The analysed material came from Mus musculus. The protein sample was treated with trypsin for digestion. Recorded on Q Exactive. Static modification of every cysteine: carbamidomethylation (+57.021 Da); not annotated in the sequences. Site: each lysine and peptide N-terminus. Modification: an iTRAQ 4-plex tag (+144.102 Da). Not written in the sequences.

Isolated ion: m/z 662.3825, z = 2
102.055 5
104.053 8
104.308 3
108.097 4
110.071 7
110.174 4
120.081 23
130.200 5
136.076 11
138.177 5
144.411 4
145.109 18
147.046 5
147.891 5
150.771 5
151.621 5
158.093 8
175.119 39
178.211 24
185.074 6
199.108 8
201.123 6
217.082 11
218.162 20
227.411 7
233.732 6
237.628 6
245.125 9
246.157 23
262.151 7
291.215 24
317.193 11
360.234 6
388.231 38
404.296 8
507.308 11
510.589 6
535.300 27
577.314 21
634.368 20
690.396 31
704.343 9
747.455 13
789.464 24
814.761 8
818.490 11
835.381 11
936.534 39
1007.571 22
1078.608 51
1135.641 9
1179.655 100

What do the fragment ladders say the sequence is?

The neutral mass is 1322.750 Da for the 2+ precursor at m/z 662.3825.

Take water plus a proton (19.018) as the start and read the y series from the C-terminus:
y1 175.119: +156.101 = R
y2 262.151: +87.032 = S
y(n) 577.314: +315.163 = a gap that this step does not resolve
y(n) 690.396: +113.082 = L/I
y(n) 789.464: +99.068 = V
y(n) 936.534: +147.070 = F
y(n) 1007.571: +71.037 = A
y(n) 1078.608: +71.037 = A
Last y ion to whole peptide (MH+): 245.15 = T with the terminal +144.10

Start at 1.007 (a proton) and follow the b series from the N-terminus:
b1 246.157: +245.150 = T with the terminal +144.10
b2 317.193: +71.036 = A
b3 388.231: +71.038 = A
b4 535.300: +147.069 = F
b5 634.368: +99.068 = V
b6 747.455: +113.087 = L/I
b7 818.490: +71.035 = A

Between the cleavages of b 818.490 and y 262.151, by the precursor mass: 244.12 = tentatively F + P, or L/I + M, order unknown

Partial sequence: TAAFVLA(244.12 Da)SR. L is written for L/I.

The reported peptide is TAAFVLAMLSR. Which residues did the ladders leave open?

ML weighs 244.125, for the gap of 244.12.
The peptide's calculated mass is 1322.750 Da.

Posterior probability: 99%
Matched peaks:
mz,ion
175.119,y1
262.151,y2
577.314,y5
690.396,y6
789.464,y7
936.534,y8
1007.571,y9
1078.608,y10
246.157,b1
317.193,b2
388.231,b3
535.300,b4
634.368,b5
747.455,b6
818.490,b7
158.093,y1-NH3
245.125,y2-NH3
218.162,a1
360.234,a3
507.308,a4
201.123,int(LS)
104.053,imm M
120.081,imm F
145.109,cleaved tag